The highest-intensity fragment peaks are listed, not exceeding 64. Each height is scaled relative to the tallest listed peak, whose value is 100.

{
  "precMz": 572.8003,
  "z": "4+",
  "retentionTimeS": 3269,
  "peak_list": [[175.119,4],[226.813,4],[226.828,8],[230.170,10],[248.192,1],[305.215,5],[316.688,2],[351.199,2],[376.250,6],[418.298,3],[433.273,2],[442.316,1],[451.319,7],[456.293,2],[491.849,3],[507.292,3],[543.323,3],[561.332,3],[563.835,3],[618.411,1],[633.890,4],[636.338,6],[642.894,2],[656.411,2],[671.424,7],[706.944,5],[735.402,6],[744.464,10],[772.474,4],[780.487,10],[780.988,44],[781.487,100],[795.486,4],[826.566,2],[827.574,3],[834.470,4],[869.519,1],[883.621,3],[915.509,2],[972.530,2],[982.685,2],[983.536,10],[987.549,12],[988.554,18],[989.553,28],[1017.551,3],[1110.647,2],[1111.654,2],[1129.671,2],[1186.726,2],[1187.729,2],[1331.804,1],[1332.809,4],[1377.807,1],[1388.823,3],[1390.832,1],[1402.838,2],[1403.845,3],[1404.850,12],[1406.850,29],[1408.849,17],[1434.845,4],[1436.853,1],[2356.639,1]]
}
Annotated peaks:
| m/z | ion |
|---|---|
| 175.119 | y1 |
| 456.293 | y4 |
| 543.323 | y5 |
| 656.411 | y6 |
| 433.273 | b1 |
| 561.332 | b2 |
| 305.215 | intact tag |
Match: (+304.21)-QQASLEEQNNDALSPAIR (good, 90%)
Modified residues: a TMTpro tag on the N-terminus
Molecular formula: C89[13C]7H159N27[15N]2O35
Calculated mass: 2287.1729 Da
Mass error: -0.3 ppm
Cleavages seen: 6 of 17
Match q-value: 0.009
Stretches of unproven order: A3-A12, P15-I17
Further peaks fit a co-eluting peptide: (+304.21)-AMEVVK(+304.21)K(+304.21), 3+, precursor 573.03. Ions: y1 451.319, b2 507.292, b3 636.338, b4 735.402, b5 834.470, y2 883.621, y3 982.685

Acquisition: Proteins were proteolysed with trypsin. Measurements were performed with Orbitrap Fusion Lumos as the instrument.